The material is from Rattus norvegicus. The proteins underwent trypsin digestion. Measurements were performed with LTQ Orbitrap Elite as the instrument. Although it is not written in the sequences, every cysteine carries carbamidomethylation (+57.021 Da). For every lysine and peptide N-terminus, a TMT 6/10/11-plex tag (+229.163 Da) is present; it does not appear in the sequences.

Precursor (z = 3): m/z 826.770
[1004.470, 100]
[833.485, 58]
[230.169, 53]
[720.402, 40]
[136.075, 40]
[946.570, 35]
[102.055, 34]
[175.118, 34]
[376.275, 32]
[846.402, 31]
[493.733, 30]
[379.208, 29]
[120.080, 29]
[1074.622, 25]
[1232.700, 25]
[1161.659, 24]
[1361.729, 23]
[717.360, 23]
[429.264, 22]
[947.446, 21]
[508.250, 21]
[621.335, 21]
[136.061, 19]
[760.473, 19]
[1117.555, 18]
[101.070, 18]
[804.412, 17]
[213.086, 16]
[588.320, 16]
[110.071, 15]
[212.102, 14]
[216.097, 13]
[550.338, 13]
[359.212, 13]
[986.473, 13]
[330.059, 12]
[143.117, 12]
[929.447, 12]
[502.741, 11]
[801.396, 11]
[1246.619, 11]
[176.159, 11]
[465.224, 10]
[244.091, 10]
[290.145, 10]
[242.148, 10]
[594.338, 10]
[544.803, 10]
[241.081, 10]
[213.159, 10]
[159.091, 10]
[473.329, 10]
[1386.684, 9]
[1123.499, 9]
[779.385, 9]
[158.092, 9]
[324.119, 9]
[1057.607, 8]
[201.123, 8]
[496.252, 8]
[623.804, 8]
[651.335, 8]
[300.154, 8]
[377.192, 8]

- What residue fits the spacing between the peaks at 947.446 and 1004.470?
  Observed 57.024, residue mass 57.021, matched to glycine (G).

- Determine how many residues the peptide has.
  It contains 20 residues.

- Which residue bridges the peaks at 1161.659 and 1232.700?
  The spacing of 71.041 matches alanine (A), whose residue mass is 71.037.

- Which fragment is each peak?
  175.118 -> y1 +R, 379.208 -> y3 +GF, 508.250 -> y4 +E, 621.335 -> y5 +L, 720.402 -> y6 +V, 833.485 -> y7 +I, 946.570 -> y8 +L, 1074.622 -> y9 +Q, 1161.659 -> y10 +S, 1232.700 -> y11 +A, 1361.729 -> y12 +E, 359.212 -> b1 +E, 588.320 -> b3 +TQ, 717.360 -> b4 +E, 846.402 -> b5 +E, 947.446 -> b6 +T, 1004.470 -> b7 +G, 1117.555 -> b8 +I, 158.092 -> y1-NH3, 1057.607 -> y9-NH3, 929.447 -> b6-H2O, 213.159 -> internal IV, 216.097 -> internal SQ, 242.148 -> internal QL, 300.154 -> internal GIE, 101.070 -> imm(Q), 102.055 -> imm(E), 120.080 -> imm(F), 230.169 -> whole tag

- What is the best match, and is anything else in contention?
    ETQEETGIEASQLIVLEGFR [99%]

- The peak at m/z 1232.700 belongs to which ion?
  The peak at m/z 1232.700 belongs to y11, i.e. the last 11 residues (ASQLIVLEGFR), charge 1+.

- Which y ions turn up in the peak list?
  y1, y3, y4, y5, y6, y7, y8, y9, y10, y11 and y12.

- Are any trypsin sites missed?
  Missed sites: 0.